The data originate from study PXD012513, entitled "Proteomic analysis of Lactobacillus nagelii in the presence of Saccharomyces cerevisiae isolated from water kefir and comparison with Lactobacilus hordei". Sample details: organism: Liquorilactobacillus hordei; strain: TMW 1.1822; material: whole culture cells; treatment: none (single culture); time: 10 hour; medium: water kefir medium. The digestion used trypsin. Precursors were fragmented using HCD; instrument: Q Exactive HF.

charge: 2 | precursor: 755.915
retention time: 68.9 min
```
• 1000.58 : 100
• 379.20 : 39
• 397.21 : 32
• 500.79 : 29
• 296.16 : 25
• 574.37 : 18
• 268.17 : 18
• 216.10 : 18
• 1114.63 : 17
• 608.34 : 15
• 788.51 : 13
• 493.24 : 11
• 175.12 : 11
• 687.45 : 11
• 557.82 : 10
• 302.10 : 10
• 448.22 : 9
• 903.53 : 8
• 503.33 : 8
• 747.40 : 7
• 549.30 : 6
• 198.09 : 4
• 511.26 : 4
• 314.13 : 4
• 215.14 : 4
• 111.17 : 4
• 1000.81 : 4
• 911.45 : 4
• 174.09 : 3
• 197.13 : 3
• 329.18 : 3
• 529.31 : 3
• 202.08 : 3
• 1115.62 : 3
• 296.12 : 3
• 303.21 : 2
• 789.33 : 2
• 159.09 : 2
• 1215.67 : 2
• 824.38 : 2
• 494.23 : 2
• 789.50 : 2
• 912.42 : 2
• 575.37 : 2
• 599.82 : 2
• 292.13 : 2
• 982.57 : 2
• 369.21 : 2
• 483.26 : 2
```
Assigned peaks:
y9+	1000.58
b4-H2O+	379.20
b4+	397.21
y9++	500.79
b3+	296.16
y5+	574.37
a3+	268.17
internal TN	216.10
y10+	1114.63
y11++	608.34
y7+	788.51
b5-H2O+	493.24
y1+	175.12
y6+	687.45
y10++	557.82
y8+	903.53
y4+	503.33
prec-NH3++	747.40
y10-NH3++	549.30
internal TN-H2O	198.09
b5+	511.26
internal PDT	314.13
internal IT	215.14
internal IT-H2O	197.13
internal PDT-H2O	296.12
y2+	303.21
y11+	1215.67
b8+	824.38
y11-NH3++	599.82
y9-H2O+	982.57
Sequence: (pyro)-QAITNPDTIASIKR
Assignment confidence: 0.99
Other contenders: none in contention
Calculated mass: 1509.8151 Da
Explained intensity: 87%
Backbone bonds with an ion: 10 of 13
Neutral mass: 1509.815 Da